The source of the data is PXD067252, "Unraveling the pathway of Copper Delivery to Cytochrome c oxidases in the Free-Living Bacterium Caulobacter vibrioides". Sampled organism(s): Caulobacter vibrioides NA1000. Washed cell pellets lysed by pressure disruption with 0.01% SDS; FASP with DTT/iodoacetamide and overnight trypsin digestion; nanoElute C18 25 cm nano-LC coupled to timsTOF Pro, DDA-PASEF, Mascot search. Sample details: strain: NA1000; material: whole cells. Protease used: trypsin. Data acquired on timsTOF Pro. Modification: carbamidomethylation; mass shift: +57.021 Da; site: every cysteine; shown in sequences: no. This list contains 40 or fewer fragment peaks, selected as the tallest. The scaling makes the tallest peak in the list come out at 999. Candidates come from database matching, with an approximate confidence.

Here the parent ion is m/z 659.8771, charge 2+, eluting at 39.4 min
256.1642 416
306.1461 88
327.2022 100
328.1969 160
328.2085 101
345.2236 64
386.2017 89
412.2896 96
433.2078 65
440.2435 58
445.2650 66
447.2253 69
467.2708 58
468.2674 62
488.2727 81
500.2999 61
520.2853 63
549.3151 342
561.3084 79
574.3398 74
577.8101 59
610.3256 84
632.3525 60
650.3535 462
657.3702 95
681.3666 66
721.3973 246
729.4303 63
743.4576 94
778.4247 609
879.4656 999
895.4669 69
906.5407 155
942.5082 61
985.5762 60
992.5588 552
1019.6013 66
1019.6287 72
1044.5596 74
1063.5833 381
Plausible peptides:
- GVVAITGATGFLGR (prob. 0.99)
PTMs: none
Chemical formula: C59H99N17O17
Error: -0.6 ppm
Bonds covered: 8 of 13
From protein: Ceramide reductase (cerR, A0A0H3C8X7)
Protein's organism: Caulobacter vibrioides
Measured neutral mass: 1317.740 Da
Order taken from the database: G1-V3, G10-F11, L12-R14
Matched peaks:
256.1642 416 b3
306.1461 88 int(TGF)
327.2022 100 b4
328.1969 160 y3-17
328.2085 101 unknown
345.2236 64 y3
386.2017 89 unknown
412.2896 96 unknown
433.2078 65 unknown
440.2435 58 y9^2
445.2650 66 unknown
447.2253 69 unknown
467.2708 58 unknown
468.2674 62 unknown
488.2727 81 y10-17^2
500.2999 61 unknown
520.2853 63 unknown
549.3151 342 y5
561.3084 79 unknown
574.3398 74 unknown
577.8101 59 unknown
610.3256 84 unknown
632.3525 60 y6-18
650.3535 462 y6
657.3702 95 unknown
681.3666 66 unknown
721.3973 246 y7
729.4303 63 unknown
743.4576 94 unknown
778.4247 609 y8
879.4656 999 y9
895.4669 69 unknown
906.5407 155 unknown
942.5082 61 unknown
985.5762 60 unknown
992.5588 552 y10
1019.6013 66 unknown
1019.6287 72 unknown
1044.5596 74 unknown
1063.5833 381 y11